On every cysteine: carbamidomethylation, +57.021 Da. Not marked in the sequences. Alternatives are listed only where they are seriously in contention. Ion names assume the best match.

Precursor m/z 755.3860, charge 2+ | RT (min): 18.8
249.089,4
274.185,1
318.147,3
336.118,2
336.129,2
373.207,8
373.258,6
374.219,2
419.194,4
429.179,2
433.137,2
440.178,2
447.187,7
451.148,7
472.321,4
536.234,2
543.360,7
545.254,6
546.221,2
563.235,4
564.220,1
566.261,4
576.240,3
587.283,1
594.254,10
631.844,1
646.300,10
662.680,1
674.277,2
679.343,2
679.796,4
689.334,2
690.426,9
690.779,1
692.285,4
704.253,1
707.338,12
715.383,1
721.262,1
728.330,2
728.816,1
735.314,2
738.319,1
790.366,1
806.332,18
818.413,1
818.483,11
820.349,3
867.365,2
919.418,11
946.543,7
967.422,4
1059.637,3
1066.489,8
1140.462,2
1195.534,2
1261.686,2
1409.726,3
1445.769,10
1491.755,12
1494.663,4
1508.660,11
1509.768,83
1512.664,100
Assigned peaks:
y2 +VR: 274.185
y3 +V: 373.258
y4 +V: 472.321
y5 +A: 543.360
y6 +F: 690.426
y7 +Q: 818.483
y8 +Q: 946.543
y9 +L: 1059.637
y11 +SD: 1261.686
b2 +TM[Oxidation]: 249.089
b3 +S: 336.118
b4 +D: 451.148
b6 +LQ: 692.285
b7 +Q: 820.349
b8 +F: 967.422
b4-18: 433.137
b5-18: 546.221
b6-18: 674.277
prec: 1509.768
Call: TM[Oxidation]SDLQQFAVVVR - 99%
PTMs: oxidation on M2
Formula: C65H108N18O21S
Theoretical neutral mass: 1508.7657 Da
Precursor error: -5.5 ppm
Share of listed intensity explained: 36%
Bond coverage: 10 of 12
Stretches of unproven order: T1-M2, V12-R13

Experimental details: In terms of species, the sample is from Akkermansia muciniphila ATCC BAA-835. Sample conditions: strain: ATCC BAA-835; treatment: monoculture; medium: BHI base medium; material: cell pellet; time: 24 h. Protein digestion was performed with trypsin. Mass spectrometer: timsTOF Pro.